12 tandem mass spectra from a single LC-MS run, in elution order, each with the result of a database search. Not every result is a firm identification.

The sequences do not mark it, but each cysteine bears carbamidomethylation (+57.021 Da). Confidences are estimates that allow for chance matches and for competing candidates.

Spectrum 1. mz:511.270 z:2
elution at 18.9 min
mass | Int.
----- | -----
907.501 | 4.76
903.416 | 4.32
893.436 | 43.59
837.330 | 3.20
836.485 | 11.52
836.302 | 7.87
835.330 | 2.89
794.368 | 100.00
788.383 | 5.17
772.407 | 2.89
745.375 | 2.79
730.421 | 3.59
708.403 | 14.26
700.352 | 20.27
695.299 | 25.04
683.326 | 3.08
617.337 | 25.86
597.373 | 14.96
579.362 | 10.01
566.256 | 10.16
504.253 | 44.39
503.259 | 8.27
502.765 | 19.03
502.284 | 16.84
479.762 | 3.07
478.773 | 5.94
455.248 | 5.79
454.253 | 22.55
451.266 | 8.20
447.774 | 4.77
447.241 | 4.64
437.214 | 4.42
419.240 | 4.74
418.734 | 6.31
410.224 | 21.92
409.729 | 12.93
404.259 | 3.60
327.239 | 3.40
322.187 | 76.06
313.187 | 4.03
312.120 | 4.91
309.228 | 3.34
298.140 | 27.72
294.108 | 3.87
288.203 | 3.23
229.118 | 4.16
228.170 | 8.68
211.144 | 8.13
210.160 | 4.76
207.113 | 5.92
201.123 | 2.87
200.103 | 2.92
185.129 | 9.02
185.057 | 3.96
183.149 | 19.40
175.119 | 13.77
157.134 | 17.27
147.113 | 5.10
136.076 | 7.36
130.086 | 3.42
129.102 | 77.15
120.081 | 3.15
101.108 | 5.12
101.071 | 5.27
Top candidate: unidentified
Neutral mass: 1020.525 Da

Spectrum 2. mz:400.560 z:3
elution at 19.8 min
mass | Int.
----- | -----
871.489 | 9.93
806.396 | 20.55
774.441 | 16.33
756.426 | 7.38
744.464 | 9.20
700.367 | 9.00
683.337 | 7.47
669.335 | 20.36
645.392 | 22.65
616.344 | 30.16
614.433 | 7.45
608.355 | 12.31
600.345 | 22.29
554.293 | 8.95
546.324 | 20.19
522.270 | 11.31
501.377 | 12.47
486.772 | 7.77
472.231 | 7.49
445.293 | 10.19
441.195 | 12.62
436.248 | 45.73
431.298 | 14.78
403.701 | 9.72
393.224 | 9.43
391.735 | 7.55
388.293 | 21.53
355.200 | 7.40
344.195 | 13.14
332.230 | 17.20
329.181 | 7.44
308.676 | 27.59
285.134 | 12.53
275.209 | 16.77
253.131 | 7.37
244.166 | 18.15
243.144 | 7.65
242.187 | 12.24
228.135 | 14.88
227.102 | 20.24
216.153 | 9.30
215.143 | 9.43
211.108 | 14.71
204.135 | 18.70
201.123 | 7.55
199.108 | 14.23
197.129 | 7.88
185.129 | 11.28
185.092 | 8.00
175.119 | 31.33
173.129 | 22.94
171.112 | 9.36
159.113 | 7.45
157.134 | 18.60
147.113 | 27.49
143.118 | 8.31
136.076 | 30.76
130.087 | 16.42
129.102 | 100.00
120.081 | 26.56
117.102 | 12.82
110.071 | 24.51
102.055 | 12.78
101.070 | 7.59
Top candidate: VQTPEVDVKGK (firm)
Cleavages seen: 9 of 10; Neutral mass: 1198.658 Da
Peak identities: 129.102 = y1-H2O, 436.248 = y8 2+, 147.113 = y1, 645.392 = y6, 546.324 = y5, 204.135 = y2, 332.230 = y3, 130.087 = y1-NH3, 774.441 = y7, 228.135 = b2, 431.298 = y4, 211.108 = b2-NH3, 102.055 = immonium E, 441.195 = int(PEVD), 871.489 = y8, 216.153 = y4 2+, 486.772 = y9 2+, 101.070 = immonium Q, 329.181 = b3, 756.426 = y7-H2O

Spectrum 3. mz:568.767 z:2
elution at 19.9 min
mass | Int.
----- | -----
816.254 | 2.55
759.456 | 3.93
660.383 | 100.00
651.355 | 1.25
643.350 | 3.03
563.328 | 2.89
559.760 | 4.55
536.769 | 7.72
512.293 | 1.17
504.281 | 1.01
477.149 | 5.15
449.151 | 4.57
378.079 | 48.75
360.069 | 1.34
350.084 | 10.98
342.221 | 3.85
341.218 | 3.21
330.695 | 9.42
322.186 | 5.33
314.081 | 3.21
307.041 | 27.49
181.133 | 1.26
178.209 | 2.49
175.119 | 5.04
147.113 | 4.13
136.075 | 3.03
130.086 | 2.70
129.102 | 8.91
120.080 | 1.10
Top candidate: unidentified
Neutral mass: 1135.519 Da

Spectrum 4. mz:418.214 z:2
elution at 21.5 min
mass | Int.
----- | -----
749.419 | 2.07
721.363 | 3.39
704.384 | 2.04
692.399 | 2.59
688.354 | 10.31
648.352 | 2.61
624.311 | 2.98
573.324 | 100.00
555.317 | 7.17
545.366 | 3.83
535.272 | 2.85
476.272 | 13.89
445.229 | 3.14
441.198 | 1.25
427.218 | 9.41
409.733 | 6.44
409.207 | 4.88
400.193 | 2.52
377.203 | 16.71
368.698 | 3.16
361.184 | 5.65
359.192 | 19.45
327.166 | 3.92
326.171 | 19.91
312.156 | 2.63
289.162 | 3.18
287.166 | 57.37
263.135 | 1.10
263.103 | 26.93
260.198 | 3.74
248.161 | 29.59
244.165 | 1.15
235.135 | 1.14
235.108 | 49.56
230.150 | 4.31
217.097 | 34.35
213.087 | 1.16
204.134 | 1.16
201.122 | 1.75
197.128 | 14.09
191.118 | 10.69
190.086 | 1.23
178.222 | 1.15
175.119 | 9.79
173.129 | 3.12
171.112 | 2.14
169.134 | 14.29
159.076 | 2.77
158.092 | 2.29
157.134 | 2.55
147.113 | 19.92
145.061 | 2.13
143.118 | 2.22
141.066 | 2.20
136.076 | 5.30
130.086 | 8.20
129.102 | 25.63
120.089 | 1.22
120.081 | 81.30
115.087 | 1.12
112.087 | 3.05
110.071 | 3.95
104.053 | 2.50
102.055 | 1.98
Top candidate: FDPVETK (good)
Cleavages seen: 6 of 6; Neutral mass: 834.413 Da
Peak identities: 573.324 = y5, 120.081 = immonium F, 287.166 = y5 2+, 235.108 = a2, 248.161 = y2, 263.103 = b2, 129.102 = y1-H2O, 147.113 = y1, 326.171 = int(PVE), 359.192 = y3-H2O, 377.203 = y3, 169.134 = int(PV-CO), 197.128 = int(PV), 476.272 = y4, 688.354 = y6, 427.218 = int(PVET), 130.086 = y1-NH3, 555.317 = y5-H2O, 409.207 = precursor-H2O 2+, 230.150 = y2-H2O, 312.156 = int(DPV), 102.055 = immonium E, 441.198 = int(DPVE), 213.087 = int(DP)

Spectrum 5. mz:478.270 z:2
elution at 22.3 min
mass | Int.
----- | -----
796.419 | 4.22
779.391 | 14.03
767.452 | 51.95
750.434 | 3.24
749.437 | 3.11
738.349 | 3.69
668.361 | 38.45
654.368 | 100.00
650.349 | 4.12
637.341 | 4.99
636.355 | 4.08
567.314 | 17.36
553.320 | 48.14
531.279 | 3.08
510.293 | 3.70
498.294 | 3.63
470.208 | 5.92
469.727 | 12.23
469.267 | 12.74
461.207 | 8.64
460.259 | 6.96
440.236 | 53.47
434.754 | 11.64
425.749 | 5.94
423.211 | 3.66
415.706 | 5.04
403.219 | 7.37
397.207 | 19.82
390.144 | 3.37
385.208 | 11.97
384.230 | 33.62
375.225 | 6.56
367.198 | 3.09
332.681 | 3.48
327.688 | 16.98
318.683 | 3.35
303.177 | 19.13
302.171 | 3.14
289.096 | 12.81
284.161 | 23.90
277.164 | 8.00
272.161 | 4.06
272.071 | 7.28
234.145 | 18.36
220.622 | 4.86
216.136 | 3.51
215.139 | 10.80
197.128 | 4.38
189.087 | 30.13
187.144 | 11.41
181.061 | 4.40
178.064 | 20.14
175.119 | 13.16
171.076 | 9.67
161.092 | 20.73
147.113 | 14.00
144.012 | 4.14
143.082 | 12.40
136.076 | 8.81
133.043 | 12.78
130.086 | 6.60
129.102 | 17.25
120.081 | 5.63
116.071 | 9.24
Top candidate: STLTLHQR (good) / STLTIHQR (speculative)
I/L variants: identical fragment masses.
Cleavages seen: 7 of 7; Neutral mass: 954.525 Da
Peak identities (best match): 654.368 = y5, 440.236 = y3, 767.452 = y6, 553.320 = y4, 384.230 = y6 2+, 189.087 = b2, 284.161 = b3-H2O, 161.092 = a2, 303.177 = y2, 327.688 = y5 2+, 175.119 = y1, 469.267 = precursor-H2O 2+, 385.208 = b4-H2O, 434.754 = y7 2+, 187.144 = int(TL-CO), 215.139 = int(TL), 171.076 = b2-H2O, 277.164 = y4 2+, 403.219 = b4, 375.225 = y6-H2O 2+, 425.749 = y7-H2O 2+, 637.341 = y5-NH3, 197.128 = int(TL-H2O), 636.355 = y5-H2O, 423.211 = y3-NH3, 498.294 = b5-H2O, 318.683 = y5-H2O 2+, 302.171 = b3, 749.437 = y6-H2O

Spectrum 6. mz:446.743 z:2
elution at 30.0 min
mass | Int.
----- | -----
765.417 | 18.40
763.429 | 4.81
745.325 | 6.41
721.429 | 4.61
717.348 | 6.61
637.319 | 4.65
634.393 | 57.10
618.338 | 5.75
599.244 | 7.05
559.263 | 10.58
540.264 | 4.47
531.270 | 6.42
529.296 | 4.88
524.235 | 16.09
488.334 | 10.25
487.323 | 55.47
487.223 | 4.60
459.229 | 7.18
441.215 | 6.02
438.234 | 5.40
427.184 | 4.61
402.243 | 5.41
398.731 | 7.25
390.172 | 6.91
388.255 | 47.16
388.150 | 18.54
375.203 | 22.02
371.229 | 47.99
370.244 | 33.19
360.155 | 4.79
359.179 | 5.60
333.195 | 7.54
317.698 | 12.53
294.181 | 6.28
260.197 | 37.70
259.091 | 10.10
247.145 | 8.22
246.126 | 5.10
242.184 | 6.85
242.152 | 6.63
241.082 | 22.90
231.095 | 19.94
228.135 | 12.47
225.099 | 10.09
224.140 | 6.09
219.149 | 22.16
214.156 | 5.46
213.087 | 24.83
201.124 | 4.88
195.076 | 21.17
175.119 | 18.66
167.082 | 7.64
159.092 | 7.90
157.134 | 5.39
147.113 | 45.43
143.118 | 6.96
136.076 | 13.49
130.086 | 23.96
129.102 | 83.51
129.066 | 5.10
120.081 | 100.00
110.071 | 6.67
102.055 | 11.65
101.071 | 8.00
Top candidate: unassigned
Neutral mass: 891.471 Da

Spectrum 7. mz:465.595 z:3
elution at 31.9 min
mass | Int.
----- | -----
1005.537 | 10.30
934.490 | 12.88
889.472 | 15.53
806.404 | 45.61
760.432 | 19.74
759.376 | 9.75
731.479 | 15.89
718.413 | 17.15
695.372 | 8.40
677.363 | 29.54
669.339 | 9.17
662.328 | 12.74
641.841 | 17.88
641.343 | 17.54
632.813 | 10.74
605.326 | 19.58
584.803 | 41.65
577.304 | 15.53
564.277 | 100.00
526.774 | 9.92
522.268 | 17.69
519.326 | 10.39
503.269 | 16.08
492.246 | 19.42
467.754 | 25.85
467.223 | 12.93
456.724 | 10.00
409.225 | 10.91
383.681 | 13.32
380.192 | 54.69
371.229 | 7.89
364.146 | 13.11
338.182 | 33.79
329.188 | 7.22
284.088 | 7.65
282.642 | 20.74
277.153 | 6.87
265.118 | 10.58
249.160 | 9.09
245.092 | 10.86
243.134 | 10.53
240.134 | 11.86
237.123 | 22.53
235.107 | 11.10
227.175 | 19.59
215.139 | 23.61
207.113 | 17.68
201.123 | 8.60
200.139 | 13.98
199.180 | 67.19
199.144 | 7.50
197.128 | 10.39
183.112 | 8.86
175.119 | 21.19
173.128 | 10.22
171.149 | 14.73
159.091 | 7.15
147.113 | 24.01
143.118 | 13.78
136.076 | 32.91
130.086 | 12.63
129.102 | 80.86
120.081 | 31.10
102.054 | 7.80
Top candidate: LLYAKEIPEYR (firm)
Cleavages seen: 10 of 10; Neutral mass: 1393.763 Da
Peak identities: 564.277 = y4, 199.180 = a2, 806.404 = y6, 584.803 = y9 2+, 338.182 = y2, 136.076 = immonium Y, 677.363 = y5, 467.754 = y7 2+, 215.139 = int(EI-CO), 175.119 = y1, 282.642 = y4 2+, 227.175 = b2, 492.246 = int(YAKE), 641.841 = y10 2+ isotope, 207.113 = int(YA-CO), 641.343 = y10 2+, 718.413 = b6, 503.269 = y8 2+, 200.139 = int(AK), 467.223 = y3, 934.490 = y7, 235.107 = int(YA), 243.134 = int(EI), 1005.537 = y8, 249.160 = int(LY-CO), 371.229 = int(KEI), 102.054 = immonium E, 277.153 = int(LY)

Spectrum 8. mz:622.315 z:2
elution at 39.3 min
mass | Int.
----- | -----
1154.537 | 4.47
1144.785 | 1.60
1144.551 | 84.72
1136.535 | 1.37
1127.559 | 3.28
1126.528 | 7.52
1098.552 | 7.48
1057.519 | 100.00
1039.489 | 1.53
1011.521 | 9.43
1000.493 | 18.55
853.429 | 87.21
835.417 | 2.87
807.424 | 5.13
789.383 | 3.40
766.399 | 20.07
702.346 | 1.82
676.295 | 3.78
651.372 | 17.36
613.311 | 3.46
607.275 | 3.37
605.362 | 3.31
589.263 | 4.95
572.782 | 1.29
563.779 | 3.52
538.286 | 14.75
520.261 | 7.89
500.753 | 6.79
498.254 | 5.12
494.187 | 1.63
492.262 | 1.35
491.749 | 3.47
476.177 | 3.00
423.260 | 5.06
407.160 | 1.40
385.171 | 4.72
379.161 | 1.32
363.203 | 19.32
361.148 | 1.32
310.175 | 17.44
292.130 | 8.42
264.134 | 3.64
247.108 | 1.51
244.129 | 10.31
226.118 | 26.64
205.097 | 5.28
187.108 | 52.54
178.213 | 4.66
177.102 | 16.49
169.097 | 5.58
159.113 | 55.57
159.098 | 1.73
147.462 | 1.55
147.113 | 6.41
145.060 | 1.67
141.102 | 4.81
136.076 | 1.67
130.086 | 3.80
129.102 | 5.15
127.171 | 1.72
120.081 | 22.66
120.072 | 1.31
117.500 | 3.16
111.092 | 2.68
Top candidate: none found
Neutral mass: 1242.615 Da

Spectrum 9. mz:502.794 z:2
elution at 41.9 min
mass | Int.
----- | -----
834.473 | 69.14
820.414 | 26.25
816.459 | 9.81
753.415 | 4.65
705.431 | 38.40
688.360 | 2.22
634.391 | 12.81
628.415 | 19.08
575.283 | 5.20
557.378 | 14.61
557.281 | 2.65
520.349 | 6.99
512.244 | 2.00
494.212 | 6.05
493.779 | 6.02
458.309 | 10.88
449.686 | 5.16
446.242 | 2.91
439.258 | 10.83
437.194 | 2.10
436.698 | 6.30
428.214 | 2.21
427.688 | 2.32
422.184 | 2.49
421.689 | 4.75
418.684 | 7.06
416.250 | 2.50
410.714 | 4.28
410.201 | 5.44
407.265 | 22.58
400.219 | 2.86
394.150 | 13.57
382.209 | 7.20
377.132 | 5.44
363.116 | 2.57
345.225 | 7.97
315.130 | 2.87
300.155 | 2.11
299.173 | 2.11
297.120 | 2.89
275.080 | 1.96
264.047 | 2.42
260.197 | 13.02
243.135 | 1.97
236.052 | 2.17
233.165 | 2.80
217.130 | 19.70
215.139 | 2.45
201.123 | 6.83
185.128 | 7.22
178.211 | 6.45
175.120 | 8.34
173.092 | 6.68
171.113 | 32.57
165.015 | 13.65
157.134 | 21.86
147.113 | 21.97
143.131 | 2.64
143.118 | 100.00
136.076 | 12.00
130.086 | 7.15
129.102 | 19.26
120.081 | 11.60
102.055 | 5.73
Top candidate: GLEANIFLK (good)
Cleavages seen: 7 of 8; Neutral mass: 1003.573 Da
Peak identities: 143.118 = a2, 834.473 = y7, 705.431 = y6, 171.113 = b2, 407.265 = y3, 147.113 = y1, 129.102 = y1-H2O, 260.197 = y2, 634.391 = y5, 120.081 = immonium F, 816.459 = y7-H2O, 130.086 = y1-NH3, 520.349 = y4, 102.055 = immonium E, 446.242 = int(ANIF), 297.120 = int(EAN-H2O), 315.130 = int(EAN), 215.139 = int(LE-CO), 428.214 = int(LEAN), 299.173 = int(ANI), 300.155 = b3, 243.135 = int(LE)

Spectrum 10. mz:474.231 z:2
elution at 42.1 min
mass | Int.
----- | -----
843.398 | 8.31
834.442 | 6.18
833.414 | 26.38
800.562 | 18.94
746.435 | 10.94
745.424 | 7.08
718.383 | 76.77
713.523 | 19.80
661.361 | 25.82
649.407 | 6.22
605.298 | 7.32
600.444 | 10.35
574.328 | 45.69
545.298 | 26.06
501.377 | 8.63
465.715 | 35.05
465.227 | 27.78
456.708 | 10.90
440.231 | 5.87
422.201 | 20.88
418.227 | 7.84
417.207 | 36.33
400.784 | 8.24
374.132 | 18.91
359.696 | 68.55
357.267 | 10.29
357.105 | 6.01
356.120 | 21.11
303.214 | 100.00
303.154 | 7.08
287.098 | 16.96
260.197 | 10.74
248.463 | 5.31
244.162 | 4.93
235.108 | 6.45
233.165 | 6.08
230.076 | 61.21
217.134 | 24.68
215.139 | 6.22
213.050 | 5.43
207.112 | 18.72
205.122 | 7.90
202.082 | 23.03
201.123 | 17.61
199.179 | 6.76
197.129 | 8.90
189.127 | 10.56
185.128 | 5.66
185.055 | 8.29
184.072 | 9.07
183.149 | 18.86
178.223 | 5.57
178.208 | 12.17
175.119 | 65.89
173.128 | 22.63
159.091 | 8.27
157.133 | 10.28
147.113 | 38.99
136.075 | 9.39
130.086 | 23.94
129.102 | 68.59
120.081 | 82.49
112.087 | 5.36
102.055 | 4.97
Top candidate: NDGSVGDKR (good)
Cleavages seen: 6 of 8; Neutral mass: 946.447 Da
Peak identities: 303.214 = y2, 718.383 = y7, 359.696 = y7 2+, 175.119 = y1, 230.076 = b2, 574.328 = y5, 417.207 = y8 2+, 465.715 = precursor-NH3 2+, 465.227 = precursor-H2O 2+, 833.414 = y8, 661.361 = y6, 202.082 = a2, 356.120 = b4-H2O, 374.132 = b4, 287.098 = b3, 357.105 = b4-NH3, 213.050 = b2-NH3, 112.087 = immonium R-NH3

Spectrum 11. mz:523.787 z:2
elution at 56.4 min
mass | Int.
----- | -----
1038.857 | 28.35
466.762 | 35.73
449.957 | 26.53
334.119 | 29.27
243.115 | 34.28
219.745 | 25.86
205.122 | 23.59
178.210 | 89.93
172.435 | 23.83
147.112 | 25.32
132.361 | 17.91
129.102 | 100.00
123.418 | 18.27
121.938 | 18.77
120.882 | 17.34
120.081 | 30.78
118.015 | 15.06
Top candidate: no confident match
Neutral mass: 1045.559 Da

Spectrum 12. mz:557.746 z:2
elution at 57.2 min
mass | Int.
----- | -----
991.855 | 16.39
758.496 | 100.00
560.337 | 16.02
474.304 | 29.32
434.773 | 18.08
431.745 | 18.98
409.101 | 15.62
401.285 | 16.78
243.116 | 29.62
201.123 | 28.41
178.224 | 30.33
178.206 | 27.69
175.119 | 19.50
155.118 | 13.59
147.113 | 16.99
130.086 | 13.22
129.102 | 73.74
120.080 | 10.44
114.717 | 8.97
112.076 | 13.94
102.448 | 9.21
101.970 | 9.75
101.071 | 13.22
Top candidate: unidentified
Neutral mass: 1113.477 Da

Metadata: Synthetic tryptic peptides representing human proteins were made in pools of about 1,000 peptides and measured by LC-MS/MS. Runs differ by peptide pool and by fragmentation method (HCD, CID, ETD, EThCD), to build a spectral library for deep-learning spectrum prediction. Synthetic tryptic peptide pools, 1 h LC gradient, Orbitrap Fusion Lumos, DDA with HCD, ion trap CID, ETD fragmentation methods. The fragmentation method was HCD. No biological sample was used; the peptides were synthesised.